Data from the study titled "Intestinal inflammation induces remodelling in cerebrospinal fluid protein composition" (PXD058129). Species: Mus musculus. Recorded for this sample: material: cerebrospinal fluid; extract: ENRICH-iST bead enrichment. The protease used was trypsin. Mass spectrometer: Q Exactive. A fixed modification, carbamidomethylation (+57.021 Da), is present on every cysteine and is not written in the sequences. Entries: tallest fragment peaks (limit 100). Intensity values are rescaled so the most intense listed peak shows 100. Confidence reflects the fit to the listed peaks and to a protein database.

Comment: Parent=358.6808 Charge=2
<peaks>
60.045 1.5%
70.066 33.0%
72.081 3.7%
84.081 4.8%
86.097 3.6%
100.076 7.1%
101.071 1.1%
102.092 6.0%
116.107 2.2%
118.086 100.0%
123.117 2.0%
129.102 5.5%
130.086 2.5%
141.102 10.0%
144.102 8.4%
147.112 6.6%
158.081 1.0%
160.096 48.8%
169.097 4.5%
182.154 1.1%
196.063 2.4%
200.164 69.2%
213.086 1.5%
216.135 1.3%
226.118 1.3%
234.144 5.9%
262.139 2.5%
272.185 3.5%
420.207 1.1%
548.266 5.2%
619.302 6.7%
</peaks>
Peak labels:
  147.112 y1
  234.144 y2
  420.207 y4
  548.266 y6
  619.302 y7
  169.097 b2
  226.118 b3
  129.102 y1-H2O
  130.086 y1-NH3
  216.135 y2-H2O
  141.102 a2
  60.045 immonium S
  70.066 immonium P
  84.081 immonium K-NH3
Peptide matches:
  PAGAGESK | 95%
Elemental formula: C29H49N9O12; Calculated mass: 715.3501 Da; Bonds covered: 6 of 7; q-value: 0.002; Protein: Transthyretin (Ttr, P07309); Position in protein: 22-29; Cleavage: one end was not made by the enzyme